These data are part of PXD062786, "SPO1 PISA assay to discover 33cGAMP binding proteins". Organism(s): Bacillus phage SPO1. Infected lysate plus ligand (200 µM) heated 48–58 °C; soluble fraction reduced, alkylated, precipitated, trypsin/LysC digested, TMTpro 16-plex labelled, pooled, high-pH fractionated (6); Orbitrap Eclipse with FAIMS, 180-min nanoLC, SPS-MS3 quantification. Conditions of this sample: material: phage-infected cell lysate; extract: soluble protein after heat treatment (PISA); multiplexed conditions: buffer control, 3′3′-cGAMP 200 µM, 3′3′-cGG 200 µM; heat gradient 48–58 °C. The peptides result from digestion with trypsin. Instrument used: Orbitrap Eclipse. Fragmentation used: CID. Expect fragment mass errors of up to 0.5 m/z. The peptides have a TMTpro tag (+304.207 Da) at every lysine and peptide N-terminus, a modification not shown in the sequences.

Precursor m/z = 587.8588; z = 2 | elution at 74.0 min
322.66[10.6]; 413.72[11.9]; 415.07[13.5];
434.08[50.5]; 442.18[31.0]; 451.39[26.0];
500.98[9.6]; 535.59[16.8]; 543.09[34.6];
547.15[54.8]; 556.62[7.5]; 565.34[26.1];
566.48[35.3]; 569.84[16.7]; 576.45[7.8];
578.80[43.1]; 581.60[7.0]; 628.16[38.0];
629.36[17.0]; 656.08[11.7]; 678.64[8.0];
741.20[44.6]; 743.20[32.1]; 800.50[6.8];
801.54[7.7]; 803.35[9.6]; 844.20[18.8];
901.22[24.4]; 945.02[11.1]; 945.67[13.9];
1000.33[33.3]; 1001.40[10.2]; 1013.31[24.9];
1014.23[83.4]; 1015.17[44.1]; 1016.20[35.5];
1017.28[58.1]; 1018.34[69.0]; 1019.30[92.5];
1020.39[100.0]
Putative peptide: EIPVTGVR - 0.99
Modified residues: only the fixed ones
Formula: C46[13C]7H92N12[15N]2O15
Error: -1.0 ppm
Explained intensity: 30%
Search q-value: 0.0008
Stretches of unproven order: P3-V4
Annotation: 628.16 y6; 741.20 y7; 434.08 b1; 547.15 b2; 743.20 b4; 844.20 b5; 901.22 b6; 1000.33 b7; 415.07 y4-17; 578.80 parent-18^2+; 1001.40 b7 isotope